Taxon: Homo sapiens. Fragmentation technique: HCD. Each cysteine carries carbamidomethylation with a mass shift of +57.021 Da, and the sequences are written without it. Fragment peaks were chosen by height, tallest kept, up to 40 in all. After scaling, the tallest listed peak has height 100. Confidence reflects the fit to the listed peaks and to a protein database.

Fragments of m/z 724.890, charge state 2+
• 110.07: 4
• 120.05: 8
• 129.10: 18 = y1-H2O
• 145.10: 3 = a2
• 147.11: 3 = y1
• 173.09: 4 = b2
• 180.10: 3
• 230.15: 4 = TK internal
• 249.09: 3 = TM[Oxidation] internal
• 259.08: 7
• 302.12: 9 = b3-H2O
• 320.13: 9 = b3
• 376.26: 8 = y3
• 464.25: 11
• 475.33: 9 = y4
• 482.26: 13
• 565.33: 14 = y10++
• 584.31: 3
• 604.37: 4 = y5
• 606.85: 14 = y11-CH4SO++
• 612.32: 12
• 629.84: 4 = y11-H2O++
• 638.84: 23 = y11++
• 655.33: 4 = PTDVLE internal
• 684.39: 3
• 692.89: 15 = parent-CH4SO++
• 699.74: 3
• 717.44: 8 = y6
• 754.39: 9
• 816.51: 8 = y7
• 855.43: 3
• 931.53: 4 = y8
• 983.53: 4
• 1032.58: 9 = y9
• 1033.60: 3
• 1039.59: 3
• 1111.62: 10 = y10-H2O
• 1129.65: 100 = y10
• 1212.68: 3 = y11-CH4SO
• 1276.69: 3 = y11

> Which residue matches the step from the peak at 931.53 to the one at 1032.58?
A residue mass of 101.05, that of threonine (T), matches the observed gap of 101.05.

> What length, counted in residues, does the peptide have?
A total of 13 residues.

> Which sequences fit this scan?
ATM[Oxidation]PTDVLEVTKK
Certainty: 99%

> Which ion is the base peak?
m/z 1129.65 represents y10, namely the last 10 residues (PTDVLEVTKK), charge 1+.

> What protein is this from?
Eukaryotic initiation factor 4A-II (EIF4A2, Q14240), residues 215 to 227.

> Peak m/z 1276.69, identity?
You are looking at y11 at m/z 1276.69, which corresponds to the last 11 residues (MPTDVLEVTKK), charge 1+.